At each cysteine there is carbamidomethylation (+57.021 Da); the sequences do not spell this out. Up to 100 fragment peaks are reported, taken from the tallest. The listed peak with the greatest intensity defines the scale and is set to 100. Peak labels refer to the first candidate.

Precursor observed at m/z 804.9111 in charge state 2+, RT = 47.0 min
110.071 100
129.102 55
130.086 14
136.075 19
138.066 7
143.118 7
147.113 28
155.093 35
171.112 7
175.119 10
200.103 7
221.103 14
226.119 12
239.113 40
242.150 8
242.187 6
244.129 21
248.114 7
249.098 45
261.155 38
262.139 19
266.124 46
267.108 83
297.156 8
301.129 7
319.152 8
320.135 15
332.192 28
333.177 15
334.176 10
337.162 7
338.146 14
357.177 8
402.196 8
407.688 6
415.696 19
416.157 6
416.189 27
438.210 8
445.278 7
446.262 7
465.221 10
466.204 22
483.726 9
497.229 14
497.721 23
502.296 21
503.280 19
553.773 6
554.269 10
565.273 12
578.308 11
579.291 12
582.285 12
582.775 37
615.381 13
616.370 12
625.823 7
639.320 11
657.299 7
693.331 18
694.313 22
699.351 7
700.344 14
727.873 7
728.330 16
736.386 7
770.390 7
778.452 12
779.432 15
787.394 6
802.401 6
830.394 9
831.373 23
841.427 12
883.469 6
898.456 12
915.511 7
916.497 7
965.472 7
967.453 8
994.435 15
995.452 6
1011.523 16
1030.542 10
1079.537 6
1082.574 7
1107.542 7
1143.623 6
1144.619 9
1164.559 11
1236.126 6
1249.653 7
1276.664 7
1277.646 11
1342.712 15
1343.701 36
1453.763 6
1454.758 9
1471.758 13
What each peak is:
imm H 110.071
y1-18 129.102
b2 266.124
b2-17 249.098
y2 261.155
b10^2 582.775
y12 1343.701
y3 332.192
y1 147.113
b7^2 416.189
b8^2 497.721
b7 831.373
b6 694.313
b4 466.204
y5 502.296
y2-17 244.129
imm Y 136.075
b8 994.435
b3-17 320.135
y1-17 130.086
y6 615.381
y13 1471.758
b5 579.291
y7 778.452
b11^2 639.320
b10 1164.559
b11 1277.646
y9 1030.542
int(YLG) 334.176
b9^2 554.269
y13-18 isotope 1454.758
int(GLA) 242.150
a4 438.210
b3-18 319.152
b3 337.162
y13^2 736.386
b9 1107.542
y8 915.511
int(LG-28) 143.118
y13-17^2 727.873
int(LG) 171.112
int(QA) 200.103
b2-18 248.114
y4 445.278
int(HY) 301.129
int(DHY) 416.157
y10 1143.623
y13-18 1453.763
Peptide: HQAQ(deam)IDHYLGLANK
Confidence: high
Other possibilities: HQ(deam)AQIDHYLGLANK (very low)
Modifications: deamidation on Q4
Molecular formula: C71H109N21O22
Calculated mass: 1607.8056 Da
Error: +1.3 ppm
Share of listed intensity explained: 57%
Bonds covered: 13 of 13

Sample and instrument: The sample under study is from Homo sapiens. Experimental condition: clinical group: histologically normal; time: adult; material: platelets; extract: SDS-PAGE gel protein fractionation; method: gel fractionation, LTQ Orbitrap Elite; fraction: 20. Peptides were produced with trypsin as the protease. Which fragmentation method? HCD.